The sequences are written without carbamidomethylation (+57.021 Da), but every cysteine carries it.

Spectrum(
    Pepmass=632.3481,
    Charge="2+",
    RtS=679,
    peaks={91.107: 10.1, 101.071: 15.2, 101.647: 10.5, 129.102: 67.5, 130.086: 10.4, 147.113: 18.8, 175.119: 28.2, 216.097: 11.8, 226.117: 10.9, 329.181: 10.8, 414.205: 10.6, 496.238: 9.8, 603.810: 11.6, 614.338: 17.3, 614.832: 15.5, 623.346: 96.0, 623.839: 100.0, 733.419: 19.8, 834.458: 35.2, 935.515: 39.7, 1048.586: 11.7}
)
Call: QSLTTTTAANKK, 0.90
Precursor error: -1.1 ppm; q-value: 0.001; Neutral mass: 1262.682 Da
Fragment matches: a1 (101.071); y1-H2O (129.102); y1-NH3 (130.086); y1 (147.113); b2 (216.097); b3 (329.181); precursor-H2O(2+) (623.346); precursor-NH3(2+) (623.839); y7 (733.419); y8 (834.458); y9 (935.515); y10 (1048.586)

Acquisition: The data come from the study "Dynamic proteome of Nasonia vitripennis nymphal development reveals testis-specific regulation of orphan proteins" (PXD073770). Taxon: Nasonia vitripennis. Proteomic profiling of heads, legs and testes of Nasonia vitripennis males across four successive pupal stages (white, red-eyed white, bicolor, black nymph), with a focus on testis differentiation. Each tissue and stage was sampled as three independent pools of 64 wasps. Digestion: trypsin. MS instrument: Q Exactive HF.